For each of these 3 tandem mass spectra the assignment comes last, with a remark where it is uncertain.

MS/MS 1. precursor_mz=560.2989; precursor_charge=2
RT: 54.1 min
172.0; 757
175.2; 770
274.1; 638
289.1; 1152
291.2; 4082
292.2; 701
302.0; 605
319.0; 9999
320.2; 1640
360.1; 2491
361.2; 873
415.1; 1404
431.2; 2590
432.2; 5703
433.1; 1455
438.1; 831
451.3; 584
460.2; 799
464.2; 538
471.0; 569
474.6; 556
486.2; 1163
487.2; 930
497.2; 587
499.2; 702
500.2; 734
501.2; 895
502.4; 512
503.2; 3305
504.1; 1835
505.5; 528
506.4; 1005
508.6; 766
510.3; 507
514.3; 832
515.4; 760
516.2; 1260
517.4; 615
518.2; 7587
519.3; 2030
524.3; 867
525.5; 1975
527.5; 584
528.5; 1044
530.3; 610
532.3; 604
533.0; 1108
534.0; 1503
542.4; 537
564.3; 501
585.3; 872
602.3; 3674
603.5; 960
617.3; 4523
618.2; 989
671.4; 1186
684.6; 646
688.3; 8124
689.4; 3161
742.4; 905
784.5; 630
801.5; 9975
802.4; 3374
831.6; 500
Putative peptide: (+57.02)-NFIAVSAANR
Confidence in the match: probable, 85%
Other possibilities: something else (unlikely, 15%)
Molecular formula: C48H78N16O15
Precursor mass error: -0.0 ppm
Explained intensity: 72%
Stretches of unproven order: none
Peak annotations: b1 (172.0); y1 (175.2); y2 (289.1); a2 (291.2); b2-NH3 (302.0); b2 (319.0); y3 (360.1); y3 isotope (361.2); b3-NH3 (415.1); y4 (431.2); b3 (432.2); b3 isotope (433.1); b4-NH3 (486.2); y5-H2O (500.2); y5-NH3 (501.2); b4 (503.2); y5 (518.2); y5 isotope (519.3); b5-NH3 (585.3); b5 (602.3); b5 isotope (603.5); y6 (617.3); y6 isotope (618.2); b6-H2O or y7-NH3 (671.4); y7 (688.3); b7-H2O (742.4); y8 (801.5); y8 isotope (802.4)

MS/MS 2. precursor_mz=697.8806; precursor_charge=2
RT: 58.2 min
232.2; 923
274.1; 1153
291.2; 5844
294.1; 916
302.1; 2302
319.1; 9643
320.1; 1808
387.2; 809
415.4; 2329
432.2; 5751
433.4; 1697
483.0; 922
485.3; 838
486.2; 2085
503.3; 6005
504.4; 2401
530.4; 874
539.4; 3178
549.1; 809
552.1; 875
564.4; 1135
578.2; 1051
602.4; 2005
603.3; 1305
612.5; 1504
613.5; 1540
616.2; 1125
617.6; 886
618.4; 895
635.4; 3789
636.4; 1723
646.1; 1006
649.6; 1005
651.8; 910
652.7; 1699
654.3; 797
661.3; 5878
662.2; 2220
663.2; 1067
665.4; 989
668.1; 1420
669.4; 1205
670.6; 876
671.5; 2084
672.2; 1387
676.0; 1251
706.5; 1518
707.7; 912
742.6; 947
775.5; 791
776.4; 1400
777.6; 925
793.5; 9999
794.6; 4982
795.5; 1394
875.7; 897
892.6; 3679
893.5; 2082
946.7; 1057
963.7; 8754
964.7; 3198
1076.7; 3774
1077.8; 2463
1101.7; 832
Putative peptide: (+57.02)-NFIAVSAANRFK
Confidence in the match: likely, 80%
Other possibilities: something else (unlikely, 20%)
Peak annotations: a2 (291.2); y2 (294.1); b2-NH3 (302.1); b2 (319.1); b3 (432.2); b3 isotope (433.4); b4-H2O (485.3); b4-NH3 (486.2); b4 (503.3); b4 isotope (504.4); y4 (564.4); b5 (602.4); y11^2+ (612.5); y5-NH3 (618.4); y5 (635.4); y5 isotope (636.4); y6 (706.5); y6 isotope (707.7); y7-H2O (775.5); y7-NH3 (776.4); y7 (793.5); y7 isotope (794.6); y8 (892.6); y8 isotope (893.5); y9 (963.7); y9 isotope (964.7); y10 (1076.7); y10 isotope (1077.8); b10 (1101.7)

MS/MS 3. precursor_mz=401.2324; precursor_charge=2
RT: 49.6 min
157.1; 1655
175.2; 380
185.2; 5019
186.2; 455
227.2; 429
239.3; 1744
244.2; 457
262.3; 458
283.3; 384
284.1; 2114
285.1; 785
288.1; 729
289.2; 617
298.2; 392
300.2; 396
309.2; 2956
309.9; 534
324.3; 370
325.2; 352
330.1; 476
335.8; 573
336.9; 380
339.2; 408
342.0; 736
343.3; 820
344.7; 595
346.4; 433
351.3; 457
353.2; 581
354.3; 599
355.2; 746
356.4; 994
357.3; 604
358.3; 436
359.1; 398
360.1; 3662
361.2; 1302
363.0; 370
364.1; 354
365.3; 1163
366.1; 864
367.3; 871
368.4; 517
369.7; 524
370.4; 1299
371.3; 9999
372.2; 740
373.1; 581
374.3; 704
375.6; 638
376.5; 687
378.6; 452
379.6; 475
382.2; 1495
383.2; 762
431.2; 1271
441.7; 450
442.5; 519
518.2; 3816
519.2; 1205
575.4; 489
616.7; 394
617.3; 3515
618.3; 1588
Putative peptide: IAVSAANR
Confidence in the match: confident, 99%
Molecular formula: C33H60N12O11
Precursor mass error: -0.3 ppm
Explained intensity: 58%
Cleavage: one end was not made by the enzyme
Stretches of unproven order: I1-A2, A6-N7
Peak annotations: a2 or y1-H2O (157.1); y1 (175.2); b2 (185.2); b3 (284.1); y6^2+ (309.2); y3-NH3 or a4 (343.3); b4-H2O (353.2); y3 (360.1); y3 isotope (361.2); b4 (371.3); b4 isotope (372.2); y4 (431.2); y5 (518.2); y5 isotope (519.2); y6 (617.3); y6 isotope (618.3)

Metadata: organism=Homo sapiens. The study looks for nuclear binding partners of the oncogenic p73 isoform ΔNp73α in keratinocytes transformed by beta-HPV type 38 E6/E7 (38HK). Tandem affinity purification of nuclear extracts from 38HK stably expressing ΔNp73α-TAP was compared with cells expressing the TAP tag alone as a negative control. Sample details: strain: 38HK (HPV38 E6/E7-transformed keratinocytes); material: nuclear protein extract; extract: tandem affinity purification (IgG then calmodulin). Proteins were subjected to digestion with trypsin. Data were collected with CID fragmentation on LTQ Orbitrap Elite. MS2 resolution: low (0.5 m/z tolerance).